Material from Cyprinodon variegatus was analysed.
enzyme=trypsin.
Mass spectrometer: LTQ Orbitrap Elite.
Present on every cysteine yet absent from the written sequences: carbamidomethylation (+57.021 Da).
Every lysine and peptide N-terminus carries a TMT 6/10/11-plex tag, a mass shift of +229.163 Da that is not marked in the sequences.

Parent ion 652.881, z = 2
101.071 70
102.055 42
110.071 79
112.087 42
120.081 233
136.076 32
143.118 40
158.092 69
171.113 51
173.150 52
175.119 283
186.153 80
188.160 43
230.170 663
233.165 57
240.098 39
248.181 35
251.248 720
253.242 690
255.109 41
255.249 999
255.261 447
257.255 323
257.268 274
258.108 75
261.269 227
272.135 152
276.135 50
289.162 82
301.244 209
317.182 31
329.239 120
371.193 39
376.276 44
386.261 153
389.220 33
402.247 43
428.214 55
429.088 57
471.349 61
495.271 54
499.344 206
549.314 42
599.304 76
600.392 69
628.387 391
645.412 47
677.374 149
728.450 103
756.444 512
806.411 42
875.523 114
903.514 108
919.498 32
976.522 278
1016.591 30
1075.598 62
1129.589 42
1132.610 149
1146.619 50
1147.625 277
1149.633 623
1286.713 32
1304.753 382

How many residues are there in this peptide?
9 residues in total.

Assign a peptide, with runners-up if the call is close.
{"VGLEQFINR": 0.99}

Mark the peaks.
tag ion = 230.17, b5 = 756.44, b4 = 628.39, parent = 1304.75, y1 = 175.12, y8 = 976.52, imm. F = 120.08, a1 = 301.24, b3 = 499.34, b2 = 386.26, y2-NH3 = 272.14, y5 = 677.37, b1 = 329.24, a6 = 875.52, b6 = 903.51, a5 = 728.45, y2 = 289.16, imm. Q = 101.07, a4 = 600.39, y1-NH3 = 158.09, a3 = 471.35, internal GLEQ = 428.21, y3 = 402.25, y6 = 806.41, imm. E = 102.06, imm. R-NH3 = 112.09, y4 = 549.31, internal LEQ = 371.19, internal QFI = 389.22, y7 = 919.50, b7 = 1016.59

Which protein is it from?
Sorting nexin 12 (A0A3Q2GKF3), residues 121 to 129.